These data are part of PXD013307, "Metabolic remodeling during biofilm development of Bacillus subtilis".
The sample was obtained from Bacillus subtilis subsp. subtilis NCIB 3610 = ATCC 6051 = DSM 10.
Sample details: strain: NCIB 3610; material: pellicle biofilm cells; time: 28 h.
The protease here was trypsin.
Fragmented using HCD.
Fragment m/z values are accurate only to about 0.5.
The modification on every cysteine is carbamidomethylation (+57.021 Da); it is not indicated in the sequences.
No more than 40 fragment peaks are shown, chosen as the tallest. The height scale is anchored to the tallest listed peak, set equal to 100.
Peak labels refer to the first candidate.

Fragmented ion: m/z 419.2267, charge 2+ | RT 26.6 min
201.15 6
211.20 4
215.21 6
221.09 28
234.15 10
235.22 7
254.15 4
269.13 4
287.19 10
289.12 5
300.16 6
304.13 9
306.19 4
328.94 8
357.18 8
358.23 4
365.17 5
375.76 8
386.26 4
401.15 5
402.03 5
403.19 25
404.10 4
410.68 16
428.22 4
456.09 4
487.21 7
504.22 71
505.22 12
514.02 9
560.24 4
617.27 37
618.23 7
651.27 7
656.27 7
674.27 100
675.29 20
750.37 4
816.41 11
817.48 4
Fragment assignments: y(2) 304.13, y(3) 403.19, y(4) 504.22, y(5) 617.27, y(6) 674.27, b(2) 221.09, y(3)-NH3 386.26, y(4)-NH3 487.21, y(6)-H2O 656.27, a(3) 306.19, y(3) iso1 404.10, y(4) iso1 505.22, y(5) iso1 618.23, y(6) iso1 675.29
Shortlist:
  YGLTVER (0.99)
PTMs: none
Monoisotopic mass: 836.4392 Da
Matched intensity: 67%
Backbone bonds with an ion: 5 of 6
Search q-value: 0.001
Precursor neutral mass: 836.439 Da